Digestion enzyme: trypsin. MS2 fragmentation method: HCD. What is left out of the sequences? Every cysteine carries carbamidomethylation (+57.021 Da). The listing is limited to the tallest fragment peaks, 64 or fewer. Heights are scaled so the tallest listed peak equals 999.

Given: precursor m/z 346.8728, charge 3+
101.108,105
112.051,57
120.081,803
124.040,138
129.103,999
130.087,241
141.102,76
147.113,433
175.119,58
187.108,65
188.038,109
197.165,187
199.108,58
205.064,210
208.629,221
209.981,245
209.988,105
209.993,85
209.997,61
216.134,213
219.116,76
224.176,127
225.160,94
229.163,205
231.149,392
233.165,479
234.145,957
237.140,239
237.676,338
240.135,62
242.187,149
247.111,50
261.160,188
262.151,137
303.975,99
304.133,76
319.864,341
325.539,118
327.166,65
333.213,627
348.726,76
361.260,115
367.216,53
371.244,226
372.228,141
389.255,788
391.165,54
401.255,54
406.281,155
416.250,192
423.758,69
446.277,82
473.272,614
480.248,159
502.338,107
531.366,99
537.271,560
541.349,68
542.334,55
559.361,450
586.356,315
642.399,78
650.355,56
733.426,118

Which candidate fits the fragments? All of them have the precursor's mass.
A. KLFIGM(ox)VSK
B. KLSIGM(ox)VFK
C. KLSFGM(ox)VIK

Candidate A.

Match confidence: 99%
Fragment matches:
a1	101.108
imm. F	120.081
y1-18	129.103
y1-17	130.087
y1	147.113
int(VS)	187.108
int(GM(ox))	205.064
y2-18	216.134
int(M(ox)V-28)	219.116
b2-18	224.176
b2-17	225.160
int(LF-28)	233.165
y2	234.145
b2	242.187
int(M(ox)V)	247.111
int(LF)	261.160
int(GM(ox)V)	304.133
parent-64^3	325.539
y3	333.213
a3	361.260
b3-18	371.244
b3-17	372.228
b3	389.255
int(GM(ox)VS)	391.165
y4-64	416.250
y5-64	473.272
y4	480.248
b4	502.338
a5	531.366
y5	537.271
b5-18	541.349
b5-17	542.334
b5	559.361
y6-64	586.356
b6-64	642.399
y6	650.355
y7-64	733.426